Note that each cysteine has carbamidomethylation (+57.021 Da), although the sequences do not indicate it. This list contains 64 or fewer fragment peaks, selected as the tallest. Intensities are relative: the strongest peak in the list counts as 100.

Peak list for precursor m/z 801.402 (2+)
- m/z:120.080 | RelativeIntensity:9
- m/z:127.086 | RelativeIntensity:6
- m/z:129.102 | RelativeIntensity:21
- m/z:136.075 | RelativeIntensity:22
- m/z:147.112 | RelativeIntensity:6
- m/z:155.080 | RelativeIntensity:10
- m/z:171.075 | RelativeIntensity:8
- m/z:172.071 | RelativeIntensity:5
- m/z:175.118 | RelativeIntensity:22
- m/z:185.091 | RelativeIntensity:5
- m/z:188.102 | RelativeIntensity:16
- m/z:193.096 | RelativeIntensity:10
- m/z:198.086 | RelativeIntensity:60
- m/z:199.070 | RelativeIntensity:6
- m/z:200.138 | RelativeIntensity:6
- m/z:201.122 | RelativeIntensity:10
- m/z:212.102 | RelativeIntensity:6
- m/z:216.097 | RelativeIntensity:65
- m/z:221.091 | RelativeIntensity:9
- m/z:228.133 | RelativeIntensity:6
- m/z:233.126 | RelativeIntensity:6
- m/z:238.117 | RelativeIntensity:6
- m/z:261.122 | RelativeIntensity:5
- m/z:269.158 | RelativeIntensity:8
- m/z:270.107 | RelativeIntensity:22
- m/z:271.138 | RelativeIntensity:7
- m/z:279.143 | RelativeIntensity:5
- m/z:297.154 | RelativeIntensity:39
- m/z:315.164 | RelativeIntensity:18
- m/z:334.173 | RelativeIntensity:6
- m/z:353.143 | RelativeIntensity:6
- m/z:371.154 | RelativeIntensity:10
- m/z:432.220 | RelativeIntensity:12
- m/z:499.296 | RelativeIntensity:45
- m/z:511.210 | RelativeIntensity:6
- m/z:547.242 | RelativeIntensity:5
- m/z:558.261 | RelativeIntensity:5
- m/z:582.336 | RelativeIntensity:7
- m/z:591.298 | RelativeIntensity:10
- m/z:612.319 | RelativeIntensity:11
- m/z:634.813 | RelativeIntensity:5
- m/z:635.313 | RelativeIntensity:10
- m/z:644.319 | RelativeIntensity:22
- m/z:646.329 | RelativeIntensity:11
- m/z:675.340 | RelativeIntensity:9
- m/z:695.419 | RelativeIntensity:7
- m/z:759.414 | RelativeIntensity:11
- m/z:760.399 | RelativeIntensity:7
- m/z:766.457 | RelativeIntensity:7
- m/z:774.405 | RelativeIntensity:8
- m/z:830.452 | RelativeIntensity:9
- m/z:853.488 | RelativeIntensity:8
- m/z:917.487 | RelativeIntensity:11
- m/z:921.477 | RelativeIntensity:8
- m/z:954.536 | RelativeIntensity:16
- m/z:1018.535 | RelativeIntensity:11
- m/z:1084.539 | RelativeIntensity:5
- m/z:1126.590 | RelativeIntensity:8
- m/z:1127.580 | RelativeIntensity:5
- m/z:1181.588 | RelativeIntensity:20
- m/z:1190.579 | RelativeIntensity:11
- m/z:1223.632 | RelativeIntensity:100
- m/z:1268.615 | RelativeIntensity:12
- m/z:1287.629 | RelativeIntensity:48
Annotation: 175.118 = y1 +R, 499.296 = y5, 646.329 = y6 +M(+15.99), 759.414 = y7 +L, 830.452 = y8 +A, 917.487 = y9 +S, 1018.535 = y10 +T, 1190.579 = y12 +GD, 1287.629 = y13 +P, 644.319 = y13^2, 216.097 = b2 +NT, 315.164 = b3 +V, 582.336 = y6-CH4SO, 695.419 = y7-CH4SO, 766.457 = y8-CH4SO, 853.488 = y9-CH4SO, 954.536 = y10-CH4SO, 1223.632 = y13-CH4SO, 612.319 = y13-CH4SO^2, 635.313 = y13-H2O^2, 198.086 = b2-H2O, 199.070 = b2-NH3, 297.154 = b3-H2O, 188.102 = a2, 127.086 = internal PG-CO, 155.080 = internal PG, 201.122 = internal TV, 212.102 = internal PGG, 228.133 = internal GGI, 270.107 = internal PGD, 371.154 = internal PGDT
Candidate: NTVPGDTSALM(+15.99)PGGIR, high, 99%
Modifications: oxidation on M11 | Formula: C66H112N20O24S | Calculated monoisotopic mass: 1600.7879 Da | Matched intensity: 70% | Bond coverage: 10 of 15 | Source protein: Serine hydroxymethyltransferase (PTTT1_LOCUS3759, A0A8J9SY72) | Location: 261-276 | Precursor neutral mass: 1600.789 Da

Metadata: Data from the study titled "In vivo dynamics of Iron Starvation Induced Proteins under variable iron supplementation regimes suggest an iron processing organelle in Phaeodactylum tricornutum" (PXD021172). Sampled organism(s): Phaeodactylum tricornutum. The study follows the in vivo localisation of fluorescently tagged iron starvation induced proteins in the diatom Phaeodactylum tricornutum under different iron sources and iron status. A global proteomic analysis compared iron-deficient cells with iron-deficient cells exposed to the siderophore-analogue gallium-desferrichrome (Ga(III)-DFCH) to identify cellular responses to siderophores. Sample details: material: cells. The proteins had been digested by trypsin. What were the spectra measured on? Q Exactive Plus.